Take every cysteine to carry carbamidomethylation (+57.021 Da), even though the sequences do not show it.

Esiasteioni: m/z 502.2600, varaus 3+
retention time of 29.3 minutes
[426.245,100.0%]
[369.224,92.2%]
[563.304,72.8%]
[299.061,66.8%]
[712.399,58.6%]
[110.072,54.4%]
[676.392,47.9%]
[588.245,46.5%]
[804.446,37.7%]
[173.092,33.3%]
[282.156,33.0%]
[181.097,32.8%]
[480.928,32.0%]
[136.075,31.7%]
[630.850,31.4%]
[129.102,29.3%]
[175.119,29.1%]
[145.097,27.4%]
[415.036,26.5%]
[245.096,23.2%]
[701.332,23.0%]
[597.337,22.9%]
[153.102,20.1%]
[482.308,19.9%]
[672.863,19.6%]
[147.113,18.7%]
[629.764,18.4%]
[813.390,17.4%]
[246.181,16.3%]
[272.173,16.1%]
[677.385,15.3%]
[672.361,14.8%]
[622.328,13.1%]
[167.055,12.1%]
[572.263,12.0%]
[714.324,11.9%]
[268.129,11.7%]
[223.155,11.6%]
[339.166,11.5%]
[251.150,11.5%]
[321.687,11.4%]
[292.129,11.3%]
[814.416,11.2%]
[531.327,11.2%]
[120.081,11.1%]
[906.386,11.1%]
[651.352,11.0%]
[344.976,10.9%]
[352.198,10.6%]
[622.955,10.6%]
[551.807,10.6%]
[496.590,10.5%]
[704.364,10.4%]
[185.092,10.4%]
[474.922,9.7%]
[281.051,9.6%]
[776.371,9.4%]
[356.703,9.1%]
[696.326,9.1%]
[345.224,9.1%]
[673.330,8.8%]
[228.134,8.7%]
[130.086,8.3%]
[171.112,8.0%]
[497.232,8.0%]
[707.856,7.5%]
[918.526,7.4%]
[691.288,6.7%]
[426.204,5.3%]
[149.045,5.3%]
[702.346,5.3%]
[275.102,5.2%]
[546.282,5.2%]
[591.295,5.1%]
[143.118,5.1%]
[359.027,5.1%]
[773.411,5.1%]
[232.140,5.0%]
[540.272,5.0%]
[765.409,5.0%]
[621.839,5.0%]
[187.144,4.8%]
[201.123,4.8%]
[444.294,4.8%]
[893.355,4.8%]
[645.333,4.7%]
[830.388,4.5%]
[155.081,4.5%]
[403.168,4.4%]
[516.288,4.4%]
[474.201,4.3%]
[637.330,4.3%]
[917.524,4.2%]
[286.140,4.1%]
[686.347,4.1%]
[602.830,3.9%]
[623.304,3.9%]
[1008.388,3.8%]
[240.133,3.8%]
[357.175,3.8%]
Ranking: {"PM(ox)GTANIQLHGPPR": "confident, 99%"}
Modifications: oxidation on M2; Chemical formula: C64H105N21O19S; Theoretical neutral mass: 1503.7616 Da; Source protein: Basigin (BSG, P35613); Protein positions: 209-222; Residues whose order the peaks leave open: G3-T4
Interpreted peaks:
110.072	immonium H
145.097	int TA-CO
155.081	int GP
173.092	int TA
175.119	y1
181.097	b2-CH4SO
223.155	int LH-CO
228.134	int NI
245.096	b2
251.150	int LH
272.173	y2
282.156	y5²⁺
339.166	b4-CH4SO
352.198	y3-NH3
369.224	y3
403.168	b4
426.245	y4
474.201	b5
480.928	precursor-CH4SO³⁺
496.590	precursor-NH3³⁺
516.288	y9²⁺
540.272	b10²⁺
546.282	y5-NH3
551.807	y10²⁺
563.304	y5
588.245	b6
621.839	y12-H2O²⁺
622.328	y12-NH3²⁺
630.850	y12²⁺
637.330	b7-CH4SO
672.361	y13-CH4SO²⁺
672.863	y13-CH4SO²⁺ 13C
673.330	a7
676.392	y6
701.332	b7
704.364	y13²⁺
804.446	y7
917.524	y8

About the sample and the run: The material is from Homo sapiens. How were the ions fragmented? By HCD.